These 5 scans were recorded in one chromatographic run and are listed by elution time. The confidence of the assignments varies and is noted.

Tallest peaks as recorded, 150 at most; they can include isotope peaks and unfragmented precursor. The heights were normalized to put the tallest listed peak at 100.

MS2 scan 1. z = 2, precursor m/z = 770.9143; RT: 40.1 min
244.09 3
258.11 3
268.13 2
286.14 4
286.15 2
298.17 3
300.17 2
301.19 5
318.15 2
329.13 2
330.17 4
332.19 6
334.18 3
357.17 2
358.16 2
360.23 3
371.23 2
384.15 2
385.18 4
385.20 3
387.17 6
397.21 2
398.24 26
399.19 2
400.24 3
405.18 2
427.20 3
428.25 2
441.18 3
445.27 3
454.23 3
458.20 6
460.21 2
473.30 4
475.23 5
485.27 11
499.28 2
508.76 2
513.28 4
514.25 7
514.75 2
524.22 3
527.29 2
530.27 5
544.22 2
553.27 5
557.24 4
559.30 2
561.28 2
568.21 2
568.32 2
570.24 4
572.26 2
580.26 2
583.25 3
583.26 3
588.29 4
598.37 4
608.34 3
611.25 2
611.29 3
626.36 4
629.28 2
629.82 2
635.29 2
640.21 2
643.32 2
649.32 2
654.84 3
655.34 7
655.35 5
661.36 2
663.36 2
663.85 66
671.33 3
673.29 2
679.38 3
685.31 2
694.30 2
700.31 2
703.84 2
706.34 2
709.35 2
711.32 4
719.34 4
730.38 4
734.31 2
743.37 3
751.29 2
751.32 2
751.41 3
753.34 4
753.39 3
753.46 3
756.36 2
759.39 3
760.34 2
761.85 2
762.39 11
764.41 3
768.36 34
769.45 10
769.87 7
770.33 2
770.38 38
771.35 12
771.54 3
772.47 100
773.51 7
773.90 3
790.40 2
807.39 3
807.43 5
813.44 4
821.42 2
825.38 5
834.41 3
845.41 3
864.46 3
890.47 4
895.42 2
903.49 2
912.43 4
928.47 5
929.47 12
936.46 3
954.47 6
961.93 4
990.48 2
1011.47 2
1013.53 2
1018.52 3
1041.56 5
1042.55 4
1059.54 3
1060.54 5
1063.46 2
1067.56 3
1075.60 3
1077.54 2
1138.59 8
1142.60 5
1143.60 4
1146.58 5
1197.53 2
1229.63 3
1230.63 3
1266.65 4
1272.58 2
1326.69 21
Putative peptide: TIPSTLDNTISPPGK
Est. probability: 99%
Monoisotopic mass: 1539.8144 Da | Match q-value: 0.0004 | Peptide ends: one end was not made by the enzyme | Residues the ladder does not order: T1-I2, N8-I10, P13-K15
Peak identities: 301.19 -> y3 | 398.24 -> y4 | 485.27 -> y5 | 813.44 -> y8 | 928.47 -> y9 | 1041.56 -> y10 | 1142.60 -> y11 | 1229.63 -> y12 | 1326.69 -> y13 | 663.85 -> y13^2 | 654.84 -> y13-18^2 | 655.34 -> y13-17^2 | 268.13 -> internal PST-18 | 286.14 -> internal PST | 514.25 -> internal PSTLD | 1143.60 -> y11 iso1 | 1230.63 -> y12 iso1

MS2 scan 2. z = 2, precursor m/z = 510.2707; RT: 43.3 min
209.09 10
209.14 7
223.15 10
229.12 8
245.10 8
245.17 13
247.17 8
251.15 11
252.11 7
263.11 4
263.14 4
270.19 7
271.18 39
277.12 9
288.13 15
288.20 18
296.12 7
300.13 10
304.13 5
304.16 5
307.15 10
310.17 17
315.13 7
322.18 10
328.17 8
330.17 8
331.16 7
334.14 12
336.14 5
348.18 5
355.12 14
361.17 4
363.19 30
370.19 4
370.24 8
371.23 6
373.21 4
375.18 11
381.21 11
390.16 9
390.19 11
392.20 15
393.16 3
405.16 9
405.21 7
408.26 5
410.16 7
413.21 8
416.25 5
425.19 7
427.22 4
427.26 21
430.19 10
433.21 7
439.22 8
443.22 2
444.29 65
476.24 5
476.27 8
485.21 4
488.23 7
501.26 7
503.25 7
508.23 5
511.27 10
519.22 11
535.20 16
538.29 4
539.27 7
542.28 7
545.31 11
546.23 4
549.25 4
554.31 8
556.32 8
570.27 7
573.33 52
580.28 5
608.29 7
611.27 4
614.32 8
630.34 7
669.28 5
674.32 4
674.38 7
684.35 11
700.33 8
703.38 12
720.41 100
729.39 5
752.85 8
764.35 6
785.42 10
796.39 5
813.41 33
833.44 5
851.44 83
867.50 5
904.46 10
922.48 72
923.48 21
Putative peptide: PAMFEGVLR
Est. probability: 99%
Monoisotopic mass: 1018.5270 Da | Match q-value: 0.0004 | Residues the ladder does not order: G6-V7, L8-R9
Peak identities: 288.20 -> y2 | 444.29 -> y4 | 573.33 -> y5 | 720.41 -> y6 | 851.44 -> y7 | 922.48 -> y8 | 300.13 -> b3 | 271.18 -> y2-17 | 370.24 -> y3-17 | 427.26 -> y4-17 | 703.38 -> y6-17 | 904.46 -> y8-18 | 277.12 -> internal FE | 334.14 -> internal FEG | 433.21 -> internal FEGV | 923.48 -> y8 iso1

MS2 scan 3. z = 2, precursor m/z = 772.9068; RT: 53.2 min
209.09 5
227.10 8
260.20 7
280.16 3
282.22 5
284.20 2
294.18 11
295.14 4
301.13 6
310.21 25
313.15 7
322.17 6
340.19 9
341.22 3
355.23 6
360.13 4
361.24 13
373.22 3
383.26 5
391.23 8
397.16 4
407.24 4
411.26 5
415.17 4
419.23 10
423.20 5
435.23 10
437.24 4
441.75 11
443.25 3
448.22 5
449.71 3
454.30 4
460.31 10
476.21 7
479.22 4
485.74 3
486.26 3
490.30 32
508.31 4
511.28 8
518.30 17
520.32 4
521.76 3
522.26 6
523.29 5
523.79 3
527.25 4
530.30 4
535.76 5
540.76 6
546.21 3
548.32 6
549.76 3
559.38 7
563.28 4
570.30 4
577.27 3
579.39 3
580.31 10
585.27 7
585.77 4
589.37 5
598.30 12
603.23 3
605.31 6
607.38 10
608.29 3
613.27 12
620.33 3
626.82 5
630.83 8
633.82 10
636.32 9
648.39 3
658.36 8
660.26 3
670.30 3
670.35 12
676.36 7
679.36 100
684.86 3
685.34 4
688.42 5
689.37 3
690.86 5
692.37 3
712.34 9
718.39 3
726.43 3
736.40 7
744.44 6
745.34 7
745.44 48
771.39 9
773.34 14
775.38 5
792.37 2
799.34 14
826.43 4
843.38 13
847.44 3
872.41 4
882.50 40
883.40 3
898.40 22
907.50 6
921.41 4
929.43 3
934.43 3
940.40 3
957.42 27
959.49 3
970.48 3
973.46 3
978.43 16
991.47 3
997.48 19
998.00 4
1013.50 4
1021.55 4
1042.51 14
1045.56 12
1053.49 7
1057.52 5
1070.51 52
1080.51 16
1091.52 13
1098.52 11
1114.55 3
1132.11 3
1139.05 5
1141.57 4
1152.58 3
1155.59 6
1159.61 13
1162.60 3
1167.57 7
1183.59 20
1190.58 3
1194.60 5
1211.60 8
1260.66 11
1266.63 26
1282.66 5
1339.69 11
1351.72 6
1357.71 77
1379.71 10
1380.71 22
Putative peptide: GILAVLGC[Carbamidomethyl]VDNSQAK
Est. probability: 35%
Peak identities: 921.41 -> y8 | 978.43 -> y9 | 1091.52 -> y10 | 1190.58 -> y11 | 284.20 -> b3 | 355.23 -> b4 | 454.30 -> b5 | 1380.71 -> b14-18

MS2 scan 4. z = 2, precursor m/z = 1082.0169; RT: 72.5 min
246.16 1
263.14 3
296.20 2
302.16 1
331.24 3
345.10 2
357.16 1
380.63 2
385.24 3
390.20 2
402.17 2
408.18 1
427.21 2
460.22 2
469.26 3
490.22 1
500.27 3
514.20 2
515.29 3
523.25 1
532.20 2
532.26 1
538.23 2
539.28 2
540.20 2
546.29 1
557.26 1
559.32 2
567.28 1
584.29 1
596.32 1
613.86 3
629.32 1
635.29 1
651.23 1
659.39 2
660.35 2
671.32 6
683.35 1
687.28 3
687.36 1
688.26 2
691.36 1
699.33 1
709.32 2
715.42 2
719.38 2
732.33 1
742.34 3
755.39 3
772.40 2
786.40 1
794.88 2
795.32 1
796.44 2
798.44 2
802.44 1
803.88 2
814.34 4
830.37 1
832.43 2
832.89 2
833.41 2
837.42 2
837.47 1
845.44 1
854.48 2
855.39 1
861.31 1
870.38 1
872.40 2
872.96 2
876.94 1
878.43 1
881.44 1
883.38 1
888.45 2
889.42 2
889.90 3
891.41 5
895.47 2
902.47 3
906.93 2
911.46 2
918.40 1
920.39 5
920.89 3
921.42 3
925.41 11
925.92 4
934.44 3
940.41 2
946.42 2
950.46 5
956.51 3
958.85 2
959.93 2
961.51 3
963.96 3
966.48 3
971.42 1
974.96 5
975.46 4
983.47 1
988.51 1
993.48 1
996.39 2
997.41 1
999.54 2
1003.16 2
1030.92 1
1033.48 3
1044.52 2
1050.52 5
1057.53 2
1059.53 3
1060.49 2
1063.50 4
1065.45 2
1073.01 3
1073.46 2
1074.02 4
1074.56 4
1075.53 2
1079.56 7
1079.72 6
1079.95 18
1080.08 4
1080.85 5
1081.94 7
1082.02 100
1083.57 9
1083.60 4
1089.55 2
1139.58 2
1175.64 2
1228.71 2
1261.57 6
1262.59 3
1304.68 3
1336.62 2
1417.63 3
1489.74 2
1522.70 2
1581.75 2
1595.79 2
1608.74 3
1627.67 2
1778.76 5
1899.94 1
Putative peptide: ITVAN[Deamidated]GPTFGC[Carbamidomethyl]ILM[Oxidation]SDFFR
Est. probability: 99%
Monoisotopic mass: 2162.0176 Da | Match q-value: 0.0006 | Residues the ladder does not order: I1-T2, P7-T8, G10-C11, I12-M14, F17-R19
Peak identities: 469.26 -> y3 | 584.29 -> y4 | 671.32 -> y5 | 1044.52 -> y8 | 1261.57 -> y10 | 803.88 -> y13^2 | 1778.76 -> y15 | 889.90 -> y15^2 | 925.41 -> y16^2 | 974.96 -> y17^2 | 385.24 -> b4 | 500.27 -> b5 | 755.39 -> b8 | 902.47 -> b9 | 794.88 -> y13-18^2 | 296.20 -> b3-18 | 539.28 -> b6-18 | 1073.01 -> parent-18^2 | 1082.02 -> parent^2 | 925.92 -> y16^2 iso1 | 975.46 -> y17^2 iso1 | 1262.59 -> y10 iso1

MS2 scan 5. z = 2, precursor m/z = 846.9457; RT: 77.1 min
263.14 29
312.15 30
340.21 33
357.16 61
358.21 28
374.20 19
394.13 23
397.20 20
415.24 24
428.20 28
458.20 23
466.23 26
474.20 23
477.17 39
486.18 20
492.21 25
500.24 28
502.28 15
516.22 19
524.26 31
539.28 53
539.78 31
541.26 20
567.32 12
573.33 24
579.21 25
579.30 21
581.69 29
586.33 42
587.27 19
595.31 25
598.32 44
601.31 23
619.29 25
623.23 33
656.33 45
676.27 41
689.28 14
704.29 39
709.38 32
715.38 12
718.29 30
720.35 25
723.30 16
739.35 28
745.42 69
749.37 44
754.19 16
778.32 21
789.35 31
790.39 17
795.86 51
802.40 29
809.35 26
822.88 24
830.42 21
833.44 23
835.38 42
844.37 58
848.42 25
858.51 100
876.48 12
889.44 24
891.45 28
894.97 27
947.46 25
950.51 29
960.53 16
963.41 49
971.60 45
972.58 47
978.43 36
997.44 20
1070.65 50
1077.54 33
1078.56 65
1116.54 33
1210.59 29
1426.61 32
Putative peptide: EC[Trioxidation]LTQVLIATDVIAR
Est. probability: 40%
Peak identities: 573.33 -> y5 | 745.42 -> y7 | 858.51 -> y8 | 971.60 -> y9 | 1070.65 -> y10 | 394.13 -> b3 | 623.23 -> b5 | 835.38 -> b7 | 477.17 -> b4-18 | 704.29 -> b6-18

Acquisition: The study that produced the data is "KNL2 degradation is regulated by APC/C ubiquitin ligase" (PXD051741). The biological source of the sample is Arabidopsis thaliana. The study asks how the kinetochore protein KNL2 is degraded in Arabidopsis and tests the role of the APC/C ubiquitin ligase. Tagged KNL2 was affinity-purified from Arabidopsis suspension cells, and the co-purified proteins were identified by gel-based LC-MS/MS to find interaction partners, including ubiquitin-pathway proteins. Recorded for this sample: extract: IgG bead affinity purification, in-gel tryptic digest. The protease used was trypsin. Instrument: maXis.